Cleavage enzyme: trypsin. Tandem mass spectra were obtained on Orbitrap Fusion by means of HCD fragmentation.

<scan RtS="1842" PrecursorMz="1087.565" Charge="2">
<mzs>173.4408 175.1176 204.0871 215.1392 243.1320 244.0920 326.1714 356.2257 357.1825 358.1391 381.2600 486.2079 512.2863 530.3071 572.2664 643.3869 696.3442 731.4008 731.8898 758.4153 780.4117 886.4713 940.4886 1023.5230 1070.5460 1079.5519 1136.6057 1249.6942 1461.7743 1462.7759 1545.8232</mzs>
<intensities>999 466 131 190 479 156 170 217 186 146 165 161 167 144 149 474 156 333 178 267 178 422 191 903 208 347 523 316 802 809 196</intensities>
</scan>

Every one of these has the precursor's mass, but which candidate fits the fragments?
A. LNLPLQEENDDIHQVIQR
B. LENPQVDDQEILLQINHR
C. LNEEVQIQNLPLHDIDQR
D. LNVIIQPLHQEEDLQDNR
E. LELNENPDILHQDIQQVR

Answer: E, LELNENPDILHQDIQQVR.

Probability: 0.99
What each peak is: 1023.52 y8 | 1462.78 y12 isotope | 1461.77 y12 | 1136.61 y9 | 243.13 b2 | 643.39 y5 | 175.12 y1 | 886.47 y7 | 731.40 y12 2+ | 1249.69 y10 | 758.42 y6 | 215.14 a2 | 326.17 internal PDI | 244.09 internal NE | 530.31 y4